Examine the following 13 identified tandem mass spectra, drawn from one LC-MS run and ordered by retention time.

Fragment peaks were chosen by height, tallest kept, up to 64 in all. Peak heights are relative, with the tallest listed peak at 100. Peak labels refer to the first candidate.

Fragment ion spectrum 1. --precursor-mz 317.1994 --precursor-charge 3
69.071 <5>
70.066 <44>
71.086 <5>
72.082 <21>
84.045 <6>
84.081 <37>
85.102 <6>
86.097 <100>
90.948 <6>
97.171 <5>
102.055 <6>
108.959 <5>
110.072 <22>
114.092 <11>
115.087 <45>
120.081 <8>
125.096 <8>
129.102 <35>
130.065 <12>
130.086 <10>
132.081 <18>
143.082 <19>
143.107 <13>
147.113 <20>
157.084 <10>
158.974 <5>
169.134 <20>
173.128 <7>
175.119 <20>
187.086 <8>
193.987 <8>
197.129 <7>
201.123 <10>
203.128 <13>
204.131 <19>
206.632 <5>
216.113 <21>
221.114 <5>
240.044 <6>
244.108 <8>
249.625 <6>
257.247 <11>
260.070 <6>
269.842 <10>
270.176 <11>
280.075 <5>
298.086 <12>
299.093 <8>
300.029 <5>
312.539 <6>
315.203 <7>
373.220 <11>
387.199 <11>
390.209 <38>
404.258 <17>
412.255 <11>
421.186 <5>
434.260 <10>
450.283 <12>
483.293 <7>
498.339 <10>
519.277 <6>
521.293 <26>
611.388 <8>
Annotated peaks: imm P (70.07), imm V (72.08), imm K-NH3 (84.08), a_2 (115.09), y_1-H2O (129.10), y_1-NH3 (130.09), b_2 (143.08), y_1 (147.11), y_2-NH3 (201.12), y_4++ (206.63), y_8+++ (269.84), y_3 (315.20), y_8++ (404.26), y_4 (412.26), y_5 (483.29), y_6 (611.39)
Ranking:
- AAPVKAPPAK [very high]
Modifications: none

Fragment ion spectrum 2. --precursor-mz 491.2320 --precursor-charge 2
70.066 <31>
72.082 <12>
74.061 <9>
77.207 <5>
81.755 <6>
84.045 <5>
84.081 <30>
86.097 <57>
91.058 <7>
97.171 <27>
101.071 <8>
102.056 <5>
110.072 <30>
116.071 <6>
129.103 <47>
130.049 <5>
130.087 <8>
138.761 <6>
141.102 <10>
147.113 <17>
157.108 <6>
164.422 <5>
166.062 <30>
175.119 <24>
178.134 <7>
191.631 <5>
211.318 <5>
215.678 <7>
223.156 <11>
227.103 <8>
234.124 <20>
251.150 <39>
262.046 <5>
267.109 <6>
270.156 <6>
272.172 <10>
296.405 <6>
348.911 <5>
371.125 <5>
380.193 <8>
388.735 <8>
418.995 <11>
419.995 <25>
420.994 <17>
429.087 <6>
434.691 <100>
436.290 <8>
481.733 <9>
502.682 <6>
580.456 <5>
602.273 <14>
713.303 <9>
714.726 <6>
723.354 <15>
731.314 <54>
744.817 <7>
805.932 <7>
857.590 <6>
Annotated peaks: imm E-H2O (84.05), imm L/I (86.10), imm Q (101.07), imm E (102.06), imm H (110.07), y_1-H2O (157.11), y_1 (175.12), a_2 (223.16), b_2 (251.15), int HE (267.11), b_3 (380.19), y_6++ (434.69), y_4 (602.27), y_5-H2O (713.30), y_5 (731.31)
Ranking:
- IHEQAC(nem)R [high]
Modifications: N-ethylmaleimide on C6

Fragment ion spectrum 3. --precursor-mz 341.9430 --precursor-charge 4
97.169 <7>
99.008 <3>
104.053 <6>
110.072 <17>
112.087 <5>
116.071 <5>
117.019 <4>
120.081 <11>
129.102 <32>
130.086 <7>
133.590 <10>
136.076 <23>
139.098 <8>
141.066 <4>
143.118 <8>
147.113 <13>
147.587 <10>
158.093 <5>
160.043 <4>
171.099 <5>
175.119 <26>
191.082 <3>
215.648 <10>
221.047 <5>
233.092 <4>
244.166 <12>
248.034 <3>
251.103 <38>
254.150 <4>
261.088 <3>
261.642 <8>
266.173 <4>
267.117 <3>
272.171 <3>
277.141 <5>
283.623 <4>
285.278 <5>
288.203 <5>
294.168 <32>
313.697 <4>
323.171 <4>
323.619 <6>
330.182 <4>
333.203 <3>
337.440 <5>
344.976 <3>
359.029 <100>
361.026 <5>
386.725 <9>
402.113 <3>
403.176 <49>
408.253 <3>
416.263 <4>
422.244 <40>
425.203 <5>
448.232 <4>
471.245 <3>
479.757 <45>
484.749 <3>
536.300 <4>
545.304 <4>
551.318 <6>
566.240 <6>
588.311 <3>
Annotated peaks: imm H (110.07), imm R-NH3 (112.09), b_2++ (147.59), y_1-NH3 (158.09), y_1 (175.12), y_3++ (215.65), b_4++ (261.64), a_2 (266.17), b_2-NH3 (277.14), b_2 (294.17), y_5++ (330.18), parent-H2O++++ (337.44), y_6++ (386.73), y_7++ (422.24), y_8-NH3++ (471.25), y_8++ (479.76), y_9++ (536.30)
Ranking:
- RHLDALNDRVR [very high]
Modifications: none

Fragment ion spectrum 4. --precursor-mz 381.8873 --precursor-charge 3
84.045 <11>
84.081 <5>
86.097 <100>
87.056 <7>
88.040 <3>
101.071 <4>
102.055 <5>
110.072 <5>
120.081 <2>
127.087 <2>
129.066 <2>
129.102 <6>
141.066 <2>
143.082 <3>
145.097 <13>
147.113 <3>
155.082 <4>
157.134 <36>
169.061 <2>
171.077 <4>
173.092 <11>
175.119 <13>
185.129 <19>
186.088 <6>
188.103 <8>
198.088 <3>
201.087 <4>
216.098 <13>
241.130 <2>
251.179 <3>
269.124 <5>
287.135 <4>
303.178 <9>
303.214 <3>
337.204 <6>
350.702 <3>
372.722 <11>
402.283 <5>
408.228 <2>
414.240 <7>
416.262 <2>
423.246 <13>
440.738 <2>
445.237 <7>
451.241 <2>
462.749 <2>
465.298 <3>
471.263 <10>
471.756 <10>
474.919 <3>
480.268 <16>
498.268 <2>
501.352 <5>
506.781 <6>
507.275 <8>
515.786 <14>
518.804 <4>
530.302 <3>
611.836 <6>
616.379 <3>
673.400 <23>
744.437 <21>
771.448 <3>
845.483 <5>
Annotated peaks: imm K-NH3 (84.08), imm L/I (86.10), imm N (87.06), imm D (88.04), int AG-CO (101.07), int AG (129.07), int TA-CO (145.10), int TA-H2O (155.08), a_2 (157.13), int TA (173.09), y_1 (175.12), b_2 (185.13), int AN (186.09), int NT-CO (188.10), int NT-H2O (198.09), int NT (216.10), y_4++ (251.18), int ANT-H2O (269.12), int ANT (287.14), y_2 (303.21), y_6++ (337.20), y_7++ (372.72), y_3 (402.28), y_8-H2O++ (414.24), y_8++ (423.25), y_9-NH3++ (471.76), y_9++ (480.27), y_4 (501.35), y_10-H2O++ (506.78), y_10-NH3++ (507.28), y_10++ (515.79), y_5 (616.38), y_6 (673.40), y_7 (744.44), y_8 (845.48)
Ranking:
- LANTAGDVVKR [very high]
Modifications: none

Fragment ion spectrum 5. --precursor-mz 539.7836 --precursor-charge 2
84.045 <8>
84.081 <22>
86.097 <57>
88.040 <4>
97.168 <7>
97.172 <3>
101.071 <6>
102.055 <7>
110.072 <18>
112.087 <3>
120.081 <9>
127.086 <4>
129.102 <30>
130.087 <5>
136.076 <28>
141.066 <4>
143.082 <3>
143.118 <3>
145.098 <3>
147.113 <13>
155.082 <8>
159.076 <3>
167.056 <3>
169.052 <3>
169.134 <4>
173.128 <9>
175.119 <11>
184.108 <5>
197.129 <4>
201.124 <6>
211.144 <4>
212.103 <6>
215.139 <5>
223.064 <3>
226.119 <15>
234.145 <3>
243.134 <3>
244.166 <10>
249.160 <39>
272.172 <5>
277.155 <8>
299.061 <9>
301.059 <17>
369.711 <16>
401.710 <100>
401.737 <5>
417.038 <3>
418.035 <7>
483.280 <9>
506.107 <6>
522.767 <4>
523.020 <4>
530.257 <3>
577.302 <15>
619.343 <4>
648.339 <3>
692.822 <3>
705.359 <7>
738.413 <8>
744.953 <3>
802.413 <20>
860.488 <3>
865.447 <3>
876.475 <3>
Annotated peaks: imm K-NH3 (84.08), imm L/I (86.10), int PG-CO (127.09), y_1-H2O (129.10), y_1-NH3 (130.09), imm Y (136.08), y_1 (147.11), int PG (155.08), int PV-CO (169.13), int PV (197.13), int PGA (226.12), a_2 (249.16), b_2 (277.16), y_8-CH4SO++ (369.71), y_8++ (401.71), y_5 (577.30), y_6 (648.34), y_7 (705.36), y_8-CH4SO (738.41), y_8 (802.41)
Ranking:
- LYPGAPVSM(ox)K [very high]
Modifications: oxidation on M9

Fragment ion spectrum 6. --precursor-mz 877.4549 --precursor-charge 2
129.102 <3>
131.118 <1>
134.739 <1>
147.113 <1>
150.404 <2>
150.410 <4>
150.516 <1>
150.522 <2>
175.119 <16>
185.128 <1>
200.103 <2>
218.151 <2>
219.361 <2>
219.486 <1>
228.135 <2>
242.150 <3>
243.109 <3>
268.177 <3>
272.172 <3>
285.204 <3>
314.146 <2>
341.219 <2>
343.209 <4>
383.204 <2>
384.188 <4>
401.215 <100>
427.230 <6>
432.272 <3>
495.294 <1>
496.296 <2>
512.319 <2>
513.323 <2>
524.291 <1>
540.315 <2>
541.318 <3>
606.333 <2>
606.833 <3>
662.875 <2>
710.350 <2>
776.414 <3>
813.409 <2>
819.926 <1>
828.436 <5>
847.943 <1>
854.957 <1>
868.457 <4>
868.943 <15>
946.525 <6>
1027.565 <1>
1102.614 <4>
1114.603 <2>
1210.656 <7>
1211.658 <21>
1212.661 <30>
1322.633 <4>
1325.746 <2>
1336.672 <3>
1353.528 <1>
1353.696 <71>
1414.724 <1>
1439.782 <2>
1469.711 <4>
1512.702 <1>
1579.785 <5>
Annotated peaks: y_1 (175.12), int NI (228.14), b_2-NH3 (268.18), b_2 (285.20), y_3-H2O (383.20), y_3-NH3 (384.19), y_3 (401.22), b_3 (432.27), y_13++ (813.41), parent-H2O++ (868.46), parent-NH3++ (868.94), y_11 (1322.63), b_11-NH3 (1336.67), b_11 (1353.70), y_12 (1469.71), b_13 (1579.79)
Ranking:
- KRFPYYNIVGDPER [high]
Modifications: none

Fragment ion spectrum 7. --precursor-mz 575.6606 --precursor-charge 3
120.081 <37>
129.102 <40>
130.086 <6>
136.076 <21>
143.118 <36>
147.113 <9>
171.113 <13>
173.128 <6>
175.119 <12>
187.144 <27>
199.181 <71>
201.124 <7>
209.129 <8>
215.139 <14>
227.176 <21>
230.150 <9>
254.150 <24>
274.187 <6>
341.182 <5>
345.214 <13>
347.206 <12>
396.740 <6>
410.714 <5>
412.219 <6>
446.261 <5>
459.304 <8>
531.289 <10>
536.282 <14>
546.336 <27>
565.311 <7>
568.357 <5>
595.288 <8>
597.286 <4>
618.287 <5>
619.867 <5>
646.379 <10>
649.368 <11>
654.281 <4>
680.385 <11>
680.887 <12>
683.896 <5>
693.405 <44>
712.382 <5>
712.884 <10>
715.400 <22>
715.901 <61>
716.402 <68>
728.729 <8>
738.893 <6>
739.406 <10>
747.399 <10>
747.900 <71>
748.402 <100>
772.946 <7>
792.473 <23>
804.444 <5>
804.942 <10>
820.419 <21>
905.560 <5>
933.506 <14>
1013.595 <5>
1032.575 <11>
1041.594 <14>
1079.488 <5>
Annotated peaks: imm F (120.08), y_1-H2O (129.10), y_1-NH3 (130.09), imm Y (136.08), y_1 (147.11), b_2 (230.15), b_3-H2O (341.18), y_6++ (347.21), y_7++ (396.74), b_7++ (410.71), y_4 (459.30), y_5 (546.34), y_11++ (619.87), y_12++ (683.90), y_6 (693.41), y_13-H2O++ (739.41), y_7 (792.47), b_7 (820.42), y_8 (905.56), b_8 (933.51), b_9 (1032.58)
Ranking:
- TKEQLGYIVFSGVRK [very high]
Modifications: none

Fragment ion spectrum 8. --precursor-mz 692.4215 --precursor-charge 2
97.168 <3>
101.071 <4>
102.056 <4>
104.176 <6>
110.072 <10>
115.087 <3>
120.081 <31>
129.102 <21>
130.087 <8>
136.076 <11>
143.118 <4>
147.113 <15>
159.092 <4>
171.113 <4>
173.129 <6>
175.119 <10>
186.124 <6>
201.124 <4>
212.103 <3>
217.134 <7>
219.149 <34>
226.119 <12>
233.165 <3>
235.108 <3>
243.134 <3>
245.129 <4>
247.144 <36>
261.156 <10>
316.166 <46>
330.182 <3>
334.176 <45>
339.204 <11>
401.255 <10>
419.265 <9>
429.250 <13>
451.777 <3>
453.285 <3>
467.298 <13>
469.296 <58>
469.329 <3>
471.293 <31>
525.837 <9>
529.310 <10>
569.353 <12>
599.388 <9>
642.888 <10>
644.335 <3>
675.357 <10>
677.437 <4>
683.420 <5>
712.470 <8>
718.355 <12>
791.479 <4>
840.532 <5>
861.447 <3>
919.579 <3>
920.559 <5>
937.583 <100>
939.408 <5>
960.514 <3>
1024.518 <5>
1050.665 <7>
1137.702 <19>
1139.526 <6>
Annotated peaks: imm Q (101.07), imm F (120.08), y_1-H2O (129.10), y_1-NH3 (130.09), y_1 (147.11), int SL-CO (173.13), int SL (201.12), a_2 (219.15), int PQ (226.12), int FS (235.11), b_2 (247.14), y_2 (261.16), b_3-H2O (316.17), b_3 (334.18), int LPQ (339.20), b_4-H2O (429.25), y_4-H2O (453.29), int PQLK (467.30), y_8++ (469.30), y_4 (471.29), y_9++ (525.84), y_10++ (569.35), y_5 (599.39), y_11++ (642.89), int PQLKPI (677.44), parent-H2O++ (683.42), y_6 (712.47), y_7 (840.53), y_8-NH3 (920.56), y_8 (937.58), y_9 (1050.67), y_10 (1137.70)
Ranking:
- VFSLPQLKPINK [very high]
Modifications: none

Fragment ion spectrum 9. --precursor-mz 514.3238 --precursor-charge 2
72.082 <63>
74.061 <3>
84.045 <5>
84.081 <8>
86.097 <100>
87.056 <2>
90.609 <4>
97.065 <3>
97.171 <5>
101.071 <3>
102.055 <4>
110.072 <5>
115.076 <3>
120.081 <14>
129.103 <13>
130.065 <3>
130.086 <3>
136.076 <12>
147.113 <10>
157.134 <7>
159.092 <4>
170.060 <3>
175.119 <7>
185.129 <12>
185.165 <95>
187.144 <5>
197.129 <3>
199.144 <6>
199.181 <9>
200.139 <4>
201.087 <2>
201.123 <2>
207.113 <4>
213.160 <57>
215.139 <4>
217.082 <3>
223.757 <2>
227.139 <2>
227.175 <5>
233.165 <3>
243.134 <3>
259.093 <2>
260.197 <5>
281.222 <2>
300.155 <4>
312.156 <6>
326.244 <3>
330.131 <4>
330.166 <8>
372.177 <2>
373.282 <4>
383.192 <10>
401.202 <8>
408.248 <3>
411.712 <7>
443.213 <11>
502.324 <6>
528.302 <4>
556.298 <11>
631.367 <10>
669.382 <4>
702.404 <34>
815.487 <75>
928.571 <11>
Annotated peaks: imm V (72.08), imm E-H2O (84.05), imm K-NH3 (84.08), imm L/I (86.10), imm E (102.06), y_1-H2O (129.10), y_1-NH3 (130.09), y_1 (147.11), int LA-CO (157.13), int LA (185.13), a_2 (185.17), int LL-CO (199.18), int AE (201.09), b_2 (213.16), int EL-CO (215.14), int LL (227.18), int EL (243.13), int EE (259.09), y_2 (260.20), b_3 (326.24), int AEE (330.13), int EEL (372.18), y_3 (373.28), y_7++ (408.25), int LAEE (443.21), y_4 (502.32), y_5 (631.37), y_6 (702.40), y_7 (815.49), y_8 (928.57)
Ranking:
- VLLAEELIK [very high]
Modifications: none

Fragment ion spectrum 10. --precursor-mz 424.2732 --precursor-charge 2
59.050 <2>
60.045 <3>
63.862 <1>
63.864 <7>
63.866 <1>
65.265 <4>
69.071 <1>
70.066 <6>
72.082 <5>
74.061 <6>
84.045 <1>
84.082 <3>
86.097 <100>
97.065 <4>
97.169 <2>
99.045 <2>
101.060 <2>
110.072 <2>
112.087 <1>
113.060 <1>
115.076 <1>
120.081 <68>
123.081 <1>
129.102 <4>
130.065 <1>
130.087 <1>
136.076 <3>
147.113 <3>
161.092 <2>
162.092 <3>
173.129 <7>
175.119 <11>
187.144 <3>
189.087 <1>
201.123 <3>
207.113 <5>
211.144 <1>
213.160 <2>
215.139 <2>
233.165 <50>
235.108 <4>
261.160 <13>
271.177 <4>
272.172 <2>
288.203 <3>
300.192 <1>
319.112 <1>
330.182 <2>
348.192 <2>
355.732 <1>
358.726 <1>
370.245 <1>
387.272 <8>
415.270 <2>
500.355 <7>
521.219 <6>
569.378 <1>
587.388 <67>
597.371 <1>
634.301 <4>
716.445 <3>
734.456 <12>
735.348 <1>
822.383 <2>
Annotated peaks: imm S (60.05), imm V (72.08), imm L/I (86.10), imm R-NH3 (112.09), imm F (120.08), int SI-CO (173.13), y_1 (175.12), int SI (201.12), int FS-CO (207.11), int IV (213.16), a_2 (233.17), int FS (235.11), b_2 (261.16), y_2-NH3 (271.18), y_2 (288.20), int SIV (300.19), b_3-H2O (330.18), b_3 (348.19), y_6-H2O++ (358.73), y_3-NH3 (370.25), y_3 (387.27), parent-H2O++ (415.27), y_4 (500.36), y_5-H2O (569.38), y_5 (587.39), y_6-H2O (716.45), y_6 (734.46)
Ranking:
- LFSIVLR [high]
- LFSLVLR [very low]
I/L variants: identical fragment masses.
Modifications: none

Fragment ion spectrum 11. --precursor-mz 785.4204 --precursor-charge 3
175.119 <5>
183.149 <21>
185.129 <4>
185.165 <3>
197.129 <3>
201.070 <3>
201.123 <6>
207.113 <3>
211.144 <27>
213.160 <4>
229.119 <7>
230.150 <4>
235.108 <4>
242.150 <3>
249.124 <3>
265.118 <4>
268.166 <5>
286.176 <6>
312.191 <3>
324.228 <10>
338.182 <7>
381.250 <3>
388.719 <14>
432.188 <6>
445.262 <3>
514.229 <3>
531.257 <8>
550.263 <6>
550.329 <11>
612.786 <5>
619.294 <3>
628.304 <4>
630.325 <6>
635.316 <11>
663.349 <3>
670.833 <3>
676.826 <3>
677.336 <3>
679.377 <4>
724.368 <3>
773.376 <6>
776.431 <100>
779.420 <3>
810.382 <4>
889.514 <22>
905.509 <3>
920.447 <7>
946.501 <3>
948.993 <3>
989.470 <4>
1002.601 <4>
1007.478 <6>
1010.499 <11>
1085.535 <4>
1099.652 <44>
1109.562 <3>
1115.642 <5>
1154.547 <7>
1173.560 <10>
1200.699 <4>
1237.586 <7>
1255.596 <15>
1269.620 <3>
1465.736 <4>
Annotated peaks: int PI-CO (183.15), int FS-CO (207.11), int PI (211.14), b_2 (230.15), int FS (235.11), int FT (249.12), int IPG (268.17), int TPI (312.19), int PII (324.23), int IIPG (381.25), y_7++ (388.72), int PGNY (432.19), y_8++ (445.26), int PGNYV (531.26), y_10++ (550.33), b_12-H2O++ (619.29), b_12++ (628.30), int PGNYVV (630.33), b_13++ (676.83), y_6 (679.38), b_14-H2O++ (724.37), b_8 (773.38), y_7 (776.43), parent-H2O+++ (779.42), y_8 (889.51), b_9 (920.45), b_10-H2O (989.47), y_9 (1002.60), b_10 (1007.48), y_10 (1099.65), b_11 (1154.55), y_11 (1200.70), b_12-H2O (1237.59), b_12 (1255.60), b_14 (1465.74)
Ranking:
- TKSDANGVFSFTPIIPGNYVVK [high]
Modifications: none

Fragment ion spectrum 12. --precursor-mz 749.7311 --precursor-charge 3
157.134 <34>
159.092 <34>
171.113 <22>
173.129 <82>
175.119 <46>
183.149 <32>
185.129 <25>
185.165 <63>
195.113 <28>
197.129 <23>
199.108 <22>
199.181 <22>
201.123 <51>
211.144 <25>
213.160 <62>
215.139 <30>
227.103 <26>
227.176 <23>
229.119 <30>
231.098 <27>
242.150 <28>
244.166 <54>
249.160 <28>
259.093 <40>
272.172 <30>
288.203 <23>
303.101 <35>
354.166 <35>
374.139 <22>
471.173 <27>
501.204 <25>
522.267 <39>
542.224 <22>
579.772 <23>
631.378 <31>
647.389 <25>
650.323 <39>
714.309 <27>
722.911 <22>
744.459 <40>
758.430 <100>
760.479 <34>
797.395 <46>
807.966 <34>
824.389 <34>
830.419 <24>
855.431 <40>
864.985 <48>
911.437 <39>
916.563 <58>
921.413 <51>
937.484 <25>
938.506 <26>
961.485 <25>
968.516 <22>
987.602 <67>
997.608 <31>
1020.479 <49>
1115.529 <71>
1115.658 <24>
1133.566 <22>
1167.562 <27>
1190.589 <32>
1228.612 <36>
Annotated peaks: a_2 (231.10), y_2 (244.17), b_2 (259.09), b_3-H2O (354.17), b_4-H2O (501.20), y_5 (647.39), b_6-H2O (714.31), y_13++ (722.91), y_14++ (758.43), y_6 (760.48), y_15++ (807.97), y_16++ (864.99), y_8 (916.56), y_17++ (938.51), y_9 (987.60), y_10 (1115.66)
Ranking:
- EELM(ox)NVASELQAGVLQFKPK [very high]
Modifications: oxidation on M4

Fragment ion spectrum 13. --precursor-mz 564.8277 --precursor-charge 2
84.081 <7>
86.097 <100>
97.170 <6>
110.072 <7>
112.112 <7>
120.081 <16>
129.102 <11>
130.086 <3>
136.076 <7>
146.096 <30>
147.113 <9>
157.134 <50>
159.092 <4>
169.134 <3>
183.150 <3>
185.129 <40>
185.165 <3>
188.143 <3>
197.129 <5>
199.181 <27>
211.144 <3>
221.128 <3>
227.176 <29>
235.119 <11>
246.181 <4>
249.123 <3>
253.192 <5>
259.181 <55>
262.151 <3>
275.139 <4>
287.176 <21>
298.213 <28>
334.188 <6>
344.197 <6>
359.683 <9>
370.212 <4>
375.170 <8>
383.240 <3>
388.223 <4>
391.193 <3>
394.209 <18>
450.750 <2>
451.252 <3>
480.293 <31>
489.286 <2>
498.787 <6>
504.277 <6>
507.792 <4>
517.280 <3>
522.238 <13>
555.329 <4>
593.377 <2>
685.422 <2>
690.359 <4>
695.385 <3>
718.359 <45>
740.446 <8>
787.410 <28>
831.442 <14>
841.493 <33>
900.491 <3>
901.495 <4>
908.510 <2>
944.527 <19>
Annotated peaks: imm K-NH3 (84.08), imm L/I (86.10), imm F (120.08), y_1-H2O (129.10), y_1-NH3 (130.09), y_1 (147.11), a_2 (157.13), int PV-CO (169.13), int LP-CO (183.15), b_2 (185.13), int PV (197.13), int IL-CO (199.18), int LP (211.14), int IL (227.18), b_3 (298.21), int PVF (344.20), y_5++ (359.68), y_2 (375.17), y_3 (522.24), y_5 (718.36), y_6 (831.44), y_7 (944.53)
Ranking:
- AILLPVFC(nem)K [very high]
Modifications: N-ethylmaleimide on C8

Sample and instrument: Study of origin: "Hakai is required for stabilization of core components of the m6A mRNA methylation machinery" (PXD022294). The sample analysed here came from Drosophila melanogaster. Sample conditions: strain: S2R+; material: cells; genotype: control knockdown (lacZ dsRNA). Proteins were digested with trypsin. For these measurements the instrument was Q Exactive Plus and fragmentation was done by HCD.